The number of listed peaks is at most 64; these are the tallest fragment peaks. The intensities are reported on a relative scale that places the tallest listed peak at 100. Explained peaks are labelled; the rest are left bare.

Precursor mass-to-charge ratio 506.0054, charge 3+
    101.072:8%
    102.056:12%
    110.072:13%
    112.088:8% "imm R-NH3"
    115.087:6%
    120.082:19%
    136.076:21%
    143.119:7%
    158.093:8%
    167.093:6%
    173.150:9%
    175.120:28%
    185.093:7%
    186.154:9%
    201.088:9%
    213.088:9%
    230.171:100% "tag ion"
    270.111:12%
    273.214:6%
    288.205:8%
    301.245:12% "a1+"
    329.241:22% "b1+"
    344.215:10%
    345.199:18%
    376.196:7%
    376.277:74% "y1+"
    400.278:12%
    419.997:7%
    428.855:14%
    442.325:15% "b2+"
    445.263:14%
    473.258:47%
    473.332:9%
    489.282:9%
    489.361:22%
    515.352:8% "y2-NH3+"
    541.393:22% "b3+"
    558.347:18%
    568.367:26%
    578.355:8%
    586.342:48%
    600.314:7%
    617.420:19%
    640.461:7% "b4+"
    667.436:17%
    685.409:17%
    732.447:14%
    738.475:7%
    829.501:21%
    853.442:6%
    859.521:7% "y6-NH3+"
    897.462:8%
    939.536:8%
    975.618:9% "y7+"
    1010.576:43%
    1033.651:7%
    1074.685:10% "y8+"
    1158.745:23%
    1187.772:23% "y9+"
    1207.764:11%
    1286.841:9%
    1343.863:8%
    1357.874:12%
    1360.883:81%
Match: (tmt)-VLVVGSSLRK(tmt)
Chance of being right: 0.99
Molecular formula: C63[13C]8H128N16[15N]2O17
Calculated mass: 1514.9914 Da
Intensity explained: 29%
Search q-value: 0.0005

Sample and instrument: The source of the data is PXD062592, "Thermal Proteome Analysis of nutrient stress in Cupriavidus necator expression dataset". The biological material was derived from Cupriavidus necator H16. Experimental condition: strain: H16; material: cells. Digestion of the proteins employed trypsin. The experiment used Q Exactive as its mass spectrometer. Multiply charged fragments may be listed at their singly charged m/z, since the data were charge-deconvoluted.